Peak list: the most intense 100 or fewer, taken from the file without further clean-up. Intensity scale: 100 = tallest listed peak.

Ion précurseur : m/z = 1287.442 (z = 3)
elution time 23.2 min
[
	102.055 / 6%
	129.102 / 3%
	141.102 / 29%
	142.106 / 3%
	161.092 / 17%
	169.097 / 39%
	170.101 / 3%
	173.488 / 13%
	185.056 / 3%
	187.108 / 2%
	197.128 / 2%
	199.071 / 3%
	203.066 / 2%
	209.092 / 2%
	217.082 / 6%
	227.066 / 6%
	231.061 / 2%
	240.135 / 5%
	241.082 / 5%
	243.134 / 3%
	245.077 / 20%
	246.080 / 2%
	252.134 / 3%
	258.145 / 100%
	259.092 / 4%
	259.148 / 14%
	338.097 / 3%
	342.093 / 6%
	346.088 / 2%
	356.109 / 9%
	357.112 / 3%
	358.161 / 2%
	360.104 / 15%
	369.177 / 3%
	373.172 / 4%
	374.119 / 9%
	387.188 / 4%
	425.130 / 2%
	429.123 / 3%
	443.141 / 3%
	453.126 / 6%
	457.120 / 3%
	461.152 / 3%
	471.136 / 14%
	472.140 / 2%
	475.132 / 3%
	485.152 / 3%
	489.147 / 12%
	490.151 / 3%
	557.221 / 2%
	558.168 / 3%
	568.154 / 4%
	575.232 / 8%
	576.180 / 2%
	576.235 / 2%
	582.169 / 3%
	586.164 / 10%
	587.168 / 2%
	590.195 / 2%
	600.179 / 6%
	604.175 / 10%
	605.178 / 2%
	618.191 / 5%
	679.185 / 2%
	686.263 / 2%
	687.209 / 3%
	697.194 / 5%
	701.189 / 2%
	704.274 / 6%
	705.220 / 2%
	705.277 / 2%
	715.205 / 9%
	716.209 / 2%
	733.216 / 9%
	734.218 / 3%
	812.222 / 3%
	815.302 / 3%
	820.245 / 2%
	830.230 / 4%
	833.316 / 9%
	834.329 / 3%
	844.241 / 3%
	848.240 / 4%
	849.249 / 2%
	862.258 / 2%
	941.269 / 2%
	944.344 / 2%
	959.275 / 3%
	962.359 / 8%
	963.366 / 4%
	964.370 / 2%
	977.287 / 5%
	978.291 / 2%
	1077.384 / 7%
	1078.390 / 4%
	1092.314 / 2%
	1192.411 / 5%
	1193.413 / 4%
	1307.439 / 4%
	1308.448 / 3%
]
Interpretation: KEDSDEEEDDDSEEDEEDDEDEDEDEDEIEPAA (strong)
Share of listed intensity explained: 48%; Bonds covered: 11 of 32; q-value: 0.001; Protein: Nucleolin (NCL, P19338); Location: 142-174; Species: Homo sapiens
Peak identities: 102.055 = imm E, 161.092 = y2, 240.135 = b2-H2O, 258.145 = b2, 259.148 = b2 iso1, 342.093 = int. EDD-H2O, 346.088 = int. DDD, 356.109 = int. DEE-H2O, 357.112 = int. DEE-H2O iso1, 358.161 = int. DEI, 360.104 = int. EDD, 369.177 = y4-H2O, 373.172 = b3, 374.119 = int. DEE, 387.188 = y4, 461.152 = int. SDEE, 475.132 = int. EDDD, 489.147 = int. EEDD, 490.151 = int. EEDD iso1, 557.221 = b5-H2O, 575.232 = b5, 576.235 = b5 iso1, 686.263 = b6-H2O, 704.274 = b6, 705.277 = b6 iso1, 815.302 = b7-H2O, 833.316 = b7, 944.344 = b8-H2O, 962.359 = b8, 963.366 = b8 iso1, 964.370 = b8 iso2, 1077.384 = b9, 1078.390 = b9 iso1, 1192.411 = b10, 1193.413 = b10 iso1, 1307.439 = b11, 1308.448 = b11 iso1

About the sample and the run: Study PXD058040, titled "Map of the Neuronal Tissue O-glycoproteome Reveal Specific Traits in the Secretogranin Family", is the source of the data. Origin (species): Homo sapiens. Sample conditions: strain: SH-SY5Y; material: conditioned culture medium (secretome); genotype: wild type; medium: serum-free RPMI. For digestion, trypsin was used. How were the spectra acquired? On Orbitrap Fusion, using HCD.